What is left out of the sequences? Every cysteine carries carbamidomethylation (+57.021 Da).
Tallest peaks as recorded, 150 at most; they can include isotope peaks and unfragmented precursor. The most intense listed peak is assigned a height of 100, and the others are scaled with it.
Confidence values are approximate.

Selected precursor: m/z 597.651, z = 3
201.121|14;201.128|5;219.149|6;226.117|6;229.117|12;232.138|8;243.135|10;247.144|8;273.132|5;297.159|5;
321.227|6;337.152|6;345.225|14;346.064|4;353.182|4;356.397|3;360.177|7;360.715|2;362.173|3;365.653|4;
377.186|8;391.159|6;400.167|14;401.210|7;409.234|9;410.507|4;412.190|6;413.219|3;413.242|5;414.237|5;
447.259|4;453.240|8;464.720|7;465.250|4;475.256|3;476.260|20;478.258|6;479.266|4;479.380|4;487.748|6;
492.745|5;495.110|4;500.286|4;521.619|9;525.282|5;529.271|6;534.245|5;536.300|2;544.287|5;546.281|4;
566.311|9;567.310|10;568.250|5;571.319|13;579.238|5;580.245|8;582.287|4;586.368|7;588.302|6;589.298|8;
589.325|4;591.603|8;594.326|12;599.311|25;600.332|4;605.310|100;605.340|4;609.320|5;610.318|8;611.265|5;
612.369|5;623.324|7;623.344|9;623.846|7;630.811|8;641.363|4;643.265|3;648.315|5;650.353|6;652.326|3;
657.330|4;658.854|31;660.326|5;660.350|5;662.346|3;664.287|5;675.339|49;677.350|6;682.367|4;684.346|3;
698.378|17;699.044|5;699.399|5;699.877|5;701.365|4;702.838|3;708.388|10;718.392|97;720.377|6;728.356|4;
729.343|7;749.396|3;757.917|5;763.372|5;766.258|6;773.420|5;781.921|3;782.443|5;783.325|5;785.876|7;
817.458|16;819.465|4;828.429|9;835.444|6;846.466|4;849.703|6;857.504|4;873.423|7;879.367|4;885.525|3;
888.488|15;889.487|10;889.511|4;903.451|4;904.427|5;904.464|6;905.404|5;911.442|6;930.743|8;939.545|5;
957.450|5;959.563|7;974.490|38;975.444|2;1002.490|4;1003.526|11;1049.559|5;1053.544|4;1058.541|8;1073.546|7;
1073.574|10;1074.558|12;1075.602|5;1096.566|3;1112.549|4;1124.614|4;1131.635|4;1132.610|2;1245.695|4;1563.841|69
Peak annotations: 201.121 = a2, 219.149 = int(FV-CO), 229.117 = b2, 232.138 = y2, 243.135 = int(LE), 247.144 = int(FV), 345.225 = y3, 409.234 = y7^2, 413.242 = int(AVLE), 414.237 = int(KDAV), 447.259 = a4, 475.256 = b4, 476.260 = y4, 487.748 = b9^2, 521.619 = y14^3, 566.311 = y10^2, 605.310 = y5, 623.344 = y11^2, 623.846 = y11^2 iso1, 658.854 = y12^2, 660.326 = b6, 699.877 = y13-NH3^2, 701.365 = y6-NH3, 708.388 = y13^2, 718.392 = y6, 773.420 = y14-NH3^2, 781.921 = y14^2, 817.458 = y7, 888.488 = y8, 889.487 = y8 iso1, 903.451 = b8, 957.450 = b9-NH3, 974.490 = b9, 1003.526 = y9, 1073.574 = b10, 1131.635 = y10
Call: DIFVANKDAVLEMLGR
How sure: 0.99
Modifications: none; Theoretical neutral mass: 1789.9397 Da; Explained intensity: 41%; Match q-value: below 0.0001; From protein: prephenate dehydrogenase (CCNA_02307, A0A0H3CA35); Location: 244-259; Species: Caulobacter vibrioides; Measured neutral mass: 1789.931 Da; Residues the ladder does not order: D1-I2, G15-R16

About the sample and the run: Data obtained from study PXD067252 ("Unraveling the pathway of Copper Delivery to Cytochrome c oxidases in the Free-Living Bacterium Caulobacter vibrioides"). Source species: Caulobacter vibrioides NA1000. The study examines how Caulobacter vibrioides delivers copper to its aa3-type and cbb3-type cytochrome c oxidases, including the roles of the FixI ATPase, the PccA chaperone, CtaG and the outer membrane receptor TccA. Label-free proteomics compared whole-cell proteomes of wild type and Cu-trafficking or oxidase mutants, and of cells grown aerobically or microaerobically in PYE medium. Experimental condition: strain: NA1000; material: whole cells. Proteins were digested with trypsin. Source instrument: timsTOF Pro.